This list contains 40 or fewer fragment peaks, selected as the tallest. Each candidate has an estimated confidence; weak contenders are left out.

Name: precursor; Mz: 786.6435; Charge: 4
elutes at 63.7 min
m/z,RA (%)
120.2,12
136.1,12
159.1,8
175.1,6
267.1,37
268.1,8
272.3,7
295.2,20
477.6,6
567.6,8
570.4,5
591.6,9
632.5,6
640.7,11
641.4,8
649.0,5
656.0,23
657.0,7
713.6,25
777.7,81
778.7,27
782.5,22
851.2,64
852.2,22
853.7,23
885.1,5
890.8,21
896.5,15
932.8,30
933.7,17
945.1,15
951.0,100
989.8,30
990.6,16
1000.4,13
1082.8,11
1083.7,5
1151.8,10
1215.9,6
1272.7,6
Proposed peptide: FFYQKEHWNYFGADENLGPVAVSIRR - 99%
Modified residues: none; Molecular formula: C147H207N39O39; Calculated monoisotopic mass: 3142.5413 Da; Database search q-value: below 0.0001; Source protein: Signal-induced proliferation-associated 1-like protein 1 (Sipa1l1, Q8C0T5); Protein positions: 495-520; Taxon: Mus musculus; Measured neutral mass: 3142.545 Da; Residues whose order the peaks leave open: E6-H7, G12-A13, N16-L17, G18-R25
Ion assignments: 175.1 = y1, 477.6 = y9(2+), 591.6 = y11(2+), 656.0 = y12(2+), 713.6 = y13(2+), 777.7 = y15(2+), 851.2 = y16(2+), 932.8 = y17(2+), 989.8 = y18(2+), 1082.8 = y19(2+), 1215.9 = y21(2+), 853.7 = y22(3+), 896.5 = y23(3+), 951.0 = y24(3+), 295.2 = b2, 640.7 = b9(2+), 267.1 = a2, 120.2 = imm(F), 136.1 = imm(Y), 159.1 = imm(W)

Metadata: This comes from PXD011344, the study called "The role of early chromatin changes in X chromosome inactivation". Species sampled: Mus musculus. Recorded for this sample: strain: TX1072 female embryonic stem cell line or derived clone; material: embryonic stem cell nuclear extract; extract: anti-FLAG immunoprecipitation, on-bead digest. Peptides were generated by digestion with trypsin. Which instrument and fragmentation? Orbitrap Fusion and HCD. MS2 resolution: low (0.5 m/z tolerance).